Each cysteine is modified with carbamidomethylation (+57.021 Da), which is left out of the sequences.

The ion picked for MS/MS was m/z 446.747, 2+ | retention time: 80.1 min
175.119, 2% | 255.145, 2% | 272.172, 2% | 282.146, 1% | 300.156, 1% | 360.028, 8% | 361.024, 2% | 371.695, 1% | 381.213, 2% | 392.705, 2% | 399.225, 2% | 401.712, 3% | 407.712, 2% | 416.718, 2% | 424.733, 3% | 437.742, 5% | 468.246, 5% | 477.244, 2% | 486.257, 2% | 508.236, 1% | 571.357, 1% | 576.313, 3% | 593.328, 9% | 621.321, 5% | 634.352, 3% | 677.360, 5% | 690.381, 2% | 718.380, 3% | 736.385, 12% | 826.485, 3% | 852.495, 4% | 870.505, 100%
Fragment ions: 175.119 y1 | 255.145 y2-NH3 | 272.172 y2 | 437.742 p-H2O^2 | 508.236 b5 | 593.328 a6 | 621.321 b6 | 690.381 a7 | 718.380 b7
Putative peptide: GLVTDIPR and a sodium ion in place of a proton (+21.982 Da), position not fixed by the fragments (very weak, 30%)
Observed mass: 891.479 Da

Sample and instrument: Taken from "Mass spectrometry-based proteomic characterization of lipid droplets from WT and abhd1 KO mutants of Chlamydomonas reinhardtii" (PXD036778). In terms of species, the sample is from Chlamydomonas reinhardtii. Experimental condition: material: isolated lipid droplets; treatment: nitrogen starvation; genotype: wild type. Digestion protease: trypsin. Run on Q Exactive HF.